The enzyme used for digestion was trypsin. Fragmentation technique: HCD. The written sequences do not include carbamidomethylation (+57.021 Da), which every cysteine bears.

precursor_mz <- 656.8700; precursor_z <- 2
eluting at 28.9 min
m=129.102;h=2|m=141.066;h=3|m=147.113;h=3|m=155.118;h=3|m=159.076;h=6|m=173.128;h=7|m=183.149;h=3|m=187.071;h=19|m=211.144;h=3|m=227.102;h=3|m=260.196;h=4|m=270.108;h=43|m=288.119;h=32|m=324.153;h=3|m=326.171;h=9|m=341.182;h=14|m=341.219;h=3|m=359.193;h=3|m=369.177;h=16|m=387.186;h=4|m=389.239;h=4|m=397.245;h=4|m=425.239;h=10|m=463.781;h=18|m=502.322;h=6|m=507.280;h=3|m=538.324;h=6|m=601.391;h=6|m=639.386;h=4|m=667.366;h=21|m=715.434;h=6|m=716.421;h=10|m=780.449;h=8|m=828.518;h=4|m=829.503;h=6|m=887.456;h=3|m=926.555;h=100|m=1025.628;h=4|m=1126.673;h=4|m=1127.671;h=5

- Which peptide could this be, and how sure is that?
  GETVPLDVLQ(+0.98)IK
ID confidence: 99%
Not ruled out: none found

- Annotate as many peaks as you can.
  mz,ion
129.102,y1-H2O
147.113,y1
159.076,a2
183.149,internal PL-CO
187.071,b2
211.144,internal PL
260.196,y2
270.108,b3-H2O
288.119,b3
326.171,internal PLD
359.193,a4
369.177,b4-H2O
387.186,b4
389.239,y3
425.239,internal VPLD
463.781,y8^2
502.322,y4
538.324,internal PLDVL
601.391,y5
667.366,internal PLDVLQ(+0.98)
716.421,y6
829.503,y7
926.555,y8
1025.628,y9
1126.673,y10
1127.671,y10 13C

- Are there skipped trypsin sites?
  No site was missed.

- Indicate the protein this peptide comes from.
  Acylglycerol kinase, mitochondrial (AGK, Q53H12), residues 185 to 196.

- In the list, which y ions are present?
  y1, y2, y3, y4, y5, y6, y7, y8, y9 and y10.

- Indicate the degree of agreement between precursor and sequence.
  The theoretical m/z is 656.8716, which gives an error of -2.4 ppm.